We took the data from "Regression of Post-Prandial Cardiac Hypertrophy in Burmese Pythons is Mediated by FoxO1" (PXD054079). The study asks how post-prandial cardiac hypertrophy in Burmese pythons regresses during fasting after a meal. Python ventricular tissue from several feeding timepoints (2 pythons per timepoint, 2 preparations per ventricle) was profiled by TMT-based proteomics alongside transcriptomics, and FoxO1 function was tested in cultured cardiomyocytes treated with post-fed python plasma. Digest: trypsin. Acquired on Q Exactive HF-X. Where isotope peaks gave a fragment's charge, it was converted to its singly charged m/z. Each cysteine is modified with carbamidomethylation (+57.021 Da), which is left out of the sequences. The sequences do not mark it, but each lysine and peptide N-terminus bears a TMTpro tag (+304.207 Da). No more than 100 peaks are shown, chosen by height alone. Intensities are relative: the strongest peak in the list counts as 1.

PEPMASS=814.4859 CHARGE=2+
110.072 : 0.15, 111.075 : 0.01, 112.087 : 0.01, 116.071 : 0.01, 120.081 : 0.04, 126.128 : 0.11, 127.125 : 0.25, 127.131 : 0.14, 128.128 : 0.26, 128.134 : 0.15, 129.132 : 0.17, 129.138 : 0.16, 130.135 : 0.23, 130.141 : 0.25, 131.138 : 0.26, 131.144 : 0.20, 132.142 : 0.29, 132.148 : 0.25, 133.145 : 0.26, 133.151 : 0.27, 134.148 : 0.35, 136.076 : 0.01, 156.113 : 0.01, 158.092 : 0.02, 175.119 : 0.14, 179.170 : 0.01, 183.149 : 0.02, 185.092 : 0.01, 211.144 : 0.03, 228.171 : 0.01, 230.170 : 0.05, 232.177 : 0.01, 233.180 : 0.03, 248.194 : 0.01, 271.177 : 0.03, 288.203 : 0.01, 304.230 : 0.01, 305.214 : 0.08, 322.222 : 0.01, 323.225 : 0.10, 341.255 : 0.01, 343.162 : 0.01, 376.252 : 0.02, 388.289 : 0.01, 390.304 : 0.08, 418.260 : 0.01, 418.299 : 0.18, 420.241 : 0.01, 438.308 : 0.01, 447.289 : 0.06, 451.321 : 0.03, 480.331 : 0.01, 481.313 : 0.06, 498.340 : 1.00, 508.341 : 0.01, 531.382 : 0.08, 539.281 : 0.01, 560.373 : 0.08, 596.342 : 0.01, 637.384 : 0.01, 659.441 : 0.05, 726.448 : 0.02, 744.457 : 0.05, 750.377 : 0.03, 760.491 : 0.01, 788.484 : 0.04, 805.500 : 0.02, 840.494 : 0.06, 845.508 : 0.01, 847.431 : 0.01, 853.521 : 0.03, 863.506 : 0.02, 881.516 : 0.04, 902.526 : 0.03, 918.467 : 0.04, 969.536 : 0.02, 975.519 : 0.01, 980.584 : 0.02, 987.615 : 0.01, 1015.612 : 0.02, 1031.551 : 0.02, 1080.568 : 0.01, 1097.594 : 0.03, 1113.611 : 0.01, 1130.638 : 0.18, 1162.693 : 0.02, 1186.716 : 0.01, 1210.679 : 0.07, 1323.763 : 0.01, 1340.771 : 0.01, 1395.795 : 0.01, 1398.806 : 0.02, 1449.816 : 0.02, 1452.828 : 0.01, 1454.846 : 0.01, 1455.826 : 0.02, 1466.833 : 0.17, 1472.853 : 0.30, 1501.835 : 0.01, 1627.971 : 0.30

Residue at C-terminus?
R (arginine).

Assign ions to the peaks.
175.12 = y1 +R, 288.20 = y2 +L, 498.34 = y4 +PL, 726.45 = y6 +ID, 840.49 = y8 +GG, 969.54 = y9 +E, 1097.59 = y10 +Q, 1210.68 = y11 +I, 418.30 = b1 +I, 531.38 = b2 +I, 659.44 = b3 +Q, 788.48 = b4 +E, 845.51 = b5 +G, 902.53 = b6 +G, 1015.61 = b7 +I, 1130.64 = b8 +D, 1340.77 = b10 +PL, 158.09 = y1-17, 271.18 = y2-17, 480.33 = y4-18, 481.31 = y4-17, 596.34 = y5-17, 1080.57 = y10-17, 1113.61 = b8-17, 390.30 = a1, 760.49 = a4, 987.62 = a7, 1627.97 = precursor, 183.15 = int PL-28, 211.14 = int PL, 343.16 = int GGID, 112.09 = imm. R-17, 305.21 = cleaved tag, 126.13 = reporter ion, 127.13 = reporter ion, 127.13 = reporter ion, 128.13 = reporter ion, 128.13 = reporter ion, 129.13 = reporter ion, 129.14 = reporter ion, 130.14 = reporter ion, 130.14 = reporter ion, 131.14 = reporter ion, 131.14 = reporter ion, 132.14 = reporter ion, 132.15 = reporter ion, 133.15 = reporter ion, 133.15 = reporter ion, 134.15 = reporter ion

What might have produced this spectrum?
IIQEGGIDPLLR
Confidence in the match: 0.99

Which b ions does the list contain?
b1, b2, b3, b4, b5, b6, b7, b8 and b10.

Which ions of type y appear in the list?
y1, y2, y4, y6, y8, y9, y10 and y11.

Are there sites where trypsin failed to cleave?
It has none.